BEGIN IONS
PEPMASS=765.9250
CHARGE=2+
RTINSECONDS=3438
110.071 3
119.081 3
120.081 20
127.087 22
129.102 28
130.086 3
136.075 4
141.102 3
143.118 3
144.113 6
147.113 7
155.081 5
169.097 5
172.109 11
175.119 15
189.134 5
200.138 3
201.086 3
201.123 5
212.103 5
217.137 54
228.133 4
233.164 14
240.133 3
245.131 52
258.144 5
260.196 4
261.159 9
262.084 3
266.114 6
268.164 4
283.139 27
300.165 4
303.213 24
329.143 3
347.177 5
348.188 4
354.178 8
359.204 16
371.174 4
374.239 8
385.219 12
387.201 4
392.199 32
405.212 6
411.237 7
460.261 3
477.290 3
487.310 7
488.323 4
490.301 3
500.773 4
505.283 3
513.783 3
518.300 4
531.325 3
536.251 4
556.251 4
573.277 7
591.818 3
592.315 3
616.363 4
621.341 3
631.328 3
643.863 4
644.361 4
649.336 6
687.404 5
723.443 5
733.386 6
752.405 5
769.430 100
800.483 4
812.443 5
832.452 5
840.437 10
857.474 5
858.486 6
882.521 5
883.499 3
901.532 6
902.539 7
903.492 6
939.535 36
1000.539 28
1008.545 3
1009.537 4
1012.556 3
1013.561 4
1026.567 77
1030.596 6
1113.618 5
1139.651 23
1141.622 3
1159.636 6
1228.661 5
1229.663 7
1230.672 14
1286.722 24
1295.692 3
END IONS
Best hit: MIFISGIPNAKPSR
Probability correct: 99%
Mods: none; Precursor error: -2.2 ppm; Intensity explained: 60%; Bonds covered: 8 of 13; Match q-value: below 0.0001; Protein: Galectin (DPMN_130760, A0A9D4H5P5); Protein positions: 185-198; Organism: Dreissena polymorpha; Order not shown by the fragments: M1-I2, P8-K11, P12-S13
Peak labels:
175.119: y1
359.204: y3
769.430: y7
385.219: y7(2+)
882.521: y8
939.535: y9
1026.567: y10
513.783: y10(2+)
1139.651: y11
1286.722: y12
643.863: y12(2+)
245.131: b2
392.199: b3
505.283: b4
592.315: b5
649.336: b6
752.405: y7-NH3
1009.537: y10-NH3
631.328: b6-H2O
217.137: a2
477.290: a4
621.341: a6
200.138: internal-AK
201.123: internal-IS
212.103: internal-PN
233.164: internal-IF-CO
240.133: internal-ISG-H2O
258.144: internal-ISG
261.159: internal-IF
268.164: internal-GIP
283.139: internal-PNA
348.188: internal-FIS
405.212: internal-FISG
411.237: internal-PNAK
120.081: immonium F
644.361: y12(2+) isotope

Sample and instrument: The biological material was derived from Dreissena polymorpha. Proteins were digested with trypsin. Source instrument: Q Exactive.